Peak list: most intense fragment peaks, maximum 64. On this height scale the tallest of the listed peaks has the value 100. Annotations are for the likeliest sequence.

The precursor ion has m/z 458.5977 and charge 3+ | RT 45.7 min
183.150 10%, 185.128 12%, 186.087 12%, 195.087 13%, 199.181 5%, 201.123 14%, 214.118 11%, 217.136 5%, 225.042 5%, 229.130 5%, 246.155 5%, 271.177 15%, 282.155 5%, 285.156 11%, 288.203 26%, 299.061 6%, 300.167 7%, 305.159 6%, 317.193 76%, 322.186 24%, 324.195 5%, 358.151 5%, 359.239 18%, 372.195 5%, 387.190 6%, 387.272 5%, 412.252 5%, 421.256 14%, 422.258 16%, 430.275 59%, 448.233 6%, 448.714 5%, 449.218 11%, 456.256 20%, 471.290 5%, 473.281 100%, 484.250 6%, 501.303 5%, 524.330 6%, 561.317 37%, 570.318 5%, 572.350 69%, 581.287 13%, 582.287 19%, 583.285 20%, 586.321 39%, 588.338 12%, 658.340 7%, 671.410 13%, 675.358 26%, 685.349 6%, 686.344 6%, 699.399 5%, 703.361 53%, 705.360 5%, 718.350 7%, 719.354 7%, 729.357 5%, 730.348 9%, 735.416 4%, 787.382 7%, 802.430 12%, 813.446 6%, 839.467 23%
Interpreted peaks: y2 288.203 | y3 359.239 | y4 473.281 | y5 572.350 | b5 501.303 | b6 588.338 | b7 703.361 | b8 802.430 | y2-NH3 271.177 | y4-NH3 456.256 | b4-H2O 412.252 | b7-H2O 685.349 | int. VNA 285.156
Candidates:
1. KTVTASDVVNALR (prob. 0.99)
Molecular formula: C58H104N18O20
Backbone bonds with an ion: 7 of 12
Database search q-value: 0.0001

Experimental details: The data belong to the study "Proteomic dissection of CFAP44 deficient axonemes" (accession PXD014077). organism=Leishmania mexicana MHOM/GT/2001/U1103. Conditions of this sample: strain: MHOM/GT/2001/U1103 Cas9 T7; material: flagellar skeletons (axonemes) of promastigotes; genotype: parental (Cas9 T7); extract: detergent- and salt-insoluble flagellar skeleton fraction. Enzyme: trypsin. Precursors were fragmented using HCD; instrument: Q Exactive.